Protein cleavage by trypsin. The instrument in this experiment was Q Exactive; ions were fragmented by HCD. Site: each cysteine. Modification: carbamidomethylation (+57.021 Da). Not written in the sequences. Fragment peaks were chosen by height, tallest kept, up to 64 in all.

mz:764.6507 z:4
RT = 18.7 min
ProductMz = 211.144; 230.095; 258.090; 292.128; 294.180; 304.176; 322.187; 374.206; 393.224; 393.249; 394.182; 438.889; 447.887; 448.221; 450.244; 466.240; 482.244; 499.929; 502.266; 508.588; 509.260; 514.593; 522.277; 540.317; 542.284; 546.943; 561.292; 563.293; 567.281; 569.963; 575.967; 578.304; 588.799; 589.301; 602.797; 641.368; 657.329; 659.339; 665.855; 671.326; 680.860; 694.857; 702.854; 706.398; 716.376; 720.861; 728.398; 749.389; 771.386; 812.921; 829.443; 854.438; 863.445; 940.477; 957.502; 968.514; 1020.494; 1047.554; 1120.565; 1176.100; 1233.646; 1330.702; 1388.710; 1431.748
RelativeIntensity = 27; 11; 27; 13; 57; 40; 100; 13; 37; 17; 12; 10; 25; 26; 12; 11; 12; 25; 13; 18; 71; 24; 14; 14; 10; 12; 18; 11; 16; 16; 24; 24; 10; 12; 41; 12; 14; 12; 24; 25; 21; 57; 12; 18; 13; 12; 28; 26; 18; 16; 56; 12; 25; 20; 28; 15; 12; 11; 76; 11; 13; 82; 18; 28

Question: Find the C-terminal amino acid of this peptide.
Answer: Lysine, symbol K.

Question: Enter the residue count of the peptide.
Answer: It contains 28 residues.

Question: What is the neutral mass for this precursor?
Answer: 3054.574 Da, where the mass equals 4 times (m/z − 1.00728).

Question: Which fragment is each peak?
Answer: 294.180 -> y2 +FK; 393.249 -> y3 +V; 540.317 -> y4 +F; 641.368 -> y5 +T; 728.398 -> y6 +S; 829.443 -> y7 +T; 957.502 -> y8 +Q; 1120.565 -> y9 +Y; 1233.646 -> y10 +I; 1330.702 -> y11 +P; 665.855 -> y11++; 1431.748 -> y12 +T; 716.376 -> y12++; 322.187 -> b3 +AIH; 393.224 -> b4 +A; 450.244 -> b5 +G; 578.304 -> b6 +Q; 706.398 -> b7 +K; 482.244 -> b9++ +PC; 659.339 -> b13++; 1388.710 -> b14 +A; 694.857 -> b14++; 509.260 -> b15+++ +H; 812.921 -> b16++ +V; 542.284 -> b16+++; 863.445 -> b17++ +T; 575.967 -> b17+++; 968.514 -> b19++ +PI; 940.477 -> y8-NH3; 304.176 -> b3-H2O; 854.438 -> b17-H2O++; 211.144 -> int. PI; 230.095 -> int. PC-CO; 258.090 -> int. PC; 292.128 -> int. YQ; 374.206 -> int. PIY; 394.182 -> int. HAGQ; 502.266 -> int. PIYQ; 563.293 -> int. PVTGAH

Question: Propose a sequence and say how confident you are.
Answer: {"AIHAGQKPCPVTGAHVTPIYQTSTFVFK": "near certain, 99%"}

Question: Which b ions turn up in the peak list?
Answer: b3, b4, b5, b6, b7, b9, b13, b14, b15, b16, b17 and b19.

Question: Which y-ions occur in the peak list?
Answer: y2, y3, y4, y5, y6, y7, y8, y9, y10, y11 and y12.

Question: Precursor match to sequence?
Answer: The theoretical value, m/z 764.6510, yields a relative error of -0.4 ppm.

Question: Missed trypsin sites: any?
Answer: The peptide contains none.